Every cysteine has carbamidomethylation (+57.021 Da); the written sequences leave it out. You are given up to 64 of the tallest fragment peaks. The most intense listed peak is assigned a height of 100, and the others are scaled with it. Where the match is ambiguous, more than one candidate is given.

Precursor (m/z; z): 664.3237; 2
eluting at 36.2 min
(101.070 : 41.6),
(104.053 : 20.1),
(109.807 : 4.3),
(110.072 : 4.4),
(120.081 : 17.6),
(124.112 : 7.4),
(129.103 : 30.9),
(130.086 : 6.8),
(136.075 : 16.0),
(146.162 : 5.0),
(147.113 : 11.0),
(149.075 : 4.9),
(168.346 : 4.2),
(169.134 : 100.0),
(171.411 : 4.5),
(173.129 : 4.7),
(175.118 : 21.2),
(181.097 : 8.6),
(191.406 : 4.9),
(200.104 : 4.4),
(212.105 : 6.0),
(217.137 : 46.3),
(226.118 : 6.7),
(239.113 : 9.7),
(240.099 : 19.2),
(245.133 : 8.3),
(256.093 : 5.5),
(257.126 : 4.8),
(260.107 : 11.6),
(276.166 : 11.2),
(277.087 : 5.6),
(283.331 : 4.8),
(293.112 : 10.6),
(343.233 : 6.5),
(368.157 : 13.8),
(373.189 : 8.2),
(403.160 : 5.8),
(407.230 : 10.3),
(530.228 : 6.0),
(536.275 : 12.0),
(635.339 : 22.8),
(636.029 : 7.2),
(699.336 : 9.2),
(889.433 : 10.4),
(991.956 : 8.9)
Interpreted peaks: y1+ (147.11), y3+ (407.23), y4+ (536.28), y5+ (699.34), b2+ (245.13), b3+ (373.19), y1-H2O+ (129.10), y1-NH3+ (130.09), y3-CH4SO+ (343.23), y5-CH4SO+ (635.34), a2+ (217.14), imm(Q) (101.07), imm(M) (104.05), imm(Y) (136.08)
Best match: LMQQQYEM[Oxidation]LK
Assignment confidence: confident, 99%
Other contenders: n/a
PTMs: oxidation on M8 | Formula: C57H94N14O18S2 | Monoisotopic mass: 1326.6312 Da | Mass error: +1.2 ppm | Matched intensity: 42% | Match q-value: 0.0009 | Residues the ladder does not order: L1-M2, M8-L9

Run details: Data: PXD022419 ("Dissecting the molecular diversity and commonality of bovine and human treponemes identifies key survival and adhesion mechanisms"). Sample conditions: material: cell pellet. Cleavage enzyme: trypsin. The mass spectrometer used for acquisition was Q Exactive.